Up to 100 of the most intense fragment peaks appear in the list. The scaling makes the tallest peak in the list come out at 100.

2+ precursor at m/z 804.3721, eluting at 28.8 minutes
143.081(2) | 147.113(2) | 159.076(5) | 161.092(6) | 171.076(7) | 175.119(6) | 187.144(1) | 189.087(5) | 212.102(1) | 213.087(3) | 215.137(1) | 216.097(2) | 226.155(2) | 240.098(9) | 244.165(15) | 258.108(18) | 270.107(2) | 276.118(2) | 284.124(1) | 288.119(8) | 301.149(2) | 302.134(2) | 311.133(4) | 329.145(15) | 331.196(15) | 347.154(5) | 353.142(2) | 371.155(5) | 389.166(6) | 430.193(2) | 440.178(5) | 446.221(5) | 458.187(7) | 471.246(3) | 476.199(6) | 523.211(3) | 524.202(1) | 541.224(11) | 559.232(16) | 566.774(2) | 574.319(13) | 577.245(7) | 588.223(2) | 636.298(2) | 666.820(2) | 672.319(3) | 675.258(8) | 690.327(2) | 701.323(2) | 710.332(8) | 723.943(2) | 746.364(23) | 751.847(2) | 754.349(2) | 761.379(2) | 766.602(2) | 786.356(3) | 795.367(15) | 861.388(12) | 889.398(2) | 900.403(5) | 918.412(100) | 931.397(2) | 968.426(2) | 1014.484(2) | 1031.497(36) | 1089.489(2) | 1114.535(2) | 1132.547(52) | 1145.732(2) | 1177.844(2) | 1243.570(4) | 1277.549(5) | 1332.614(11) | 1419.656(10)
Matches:
1) STSAETIGDGDKDSPK (confident)
Mods: none | Elemental formula: C64H106N18O30 | Monoisotopic mass: 1606.7322 Da | Backbone bonds with an ion: 13 of 15 | Observed mass: 1606.730 Da | Order not shown by the fragments: S1-T2, G10-D11
Annotated peaks: 918.41 -> y9; 1132.55 -> y11; 1031.50 -> y10; 746.36 -> y7; 258.11 -> b3-H2O; 559.23 -> b6-H2O; 244.17 -> y2; 329.15 -> b4-H2O; 331.20 -> y3; 795.37 -> precursor-H2O^2; 574.32 -> y5; 861.39 -> y8; 1332.61 -> y13; 1419.66 -> y14; 288.12 -> internal-SAE; 710.33 -> y14^2; 458.19 -> b5-H2O; 171.08 -> b2-H2O; 577.25 -> b6; 389.17 -> internal-TSAE; 476.20 -> b5; 161.09 -> a2; 189.09 -> b2; 159.08 -> internal-SA; 347.15 -> b4; 446.22 -> y4; 900.40 -> y9-H2O; 1277.55 -> b13; 1243.57 -> y12-H2O; 672.32 -> b7-H2O; 302.13 -> internal-AET; 690.33 -> b7; 666.82 -> y13^2; 1114.54 -> y11-H2O; 276.12 -> b3; 566.77 -> y11^2; 226.16 -> y2-H2O; 147.11 -> y1; 270.11 -> internal-SAE-H2O; 301.15 -> internal-GDK; 751.85 -> y15-H2O^2; 701.32 -> y14-H2O^2; 187.14 -> internal-TI-CO; 284.12 -> internal-AET-H2O; 215.14 -> internal-TI

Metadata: In terms of species, the sample is from Arabidopsis thaliana. The digest was prepared with trypsin.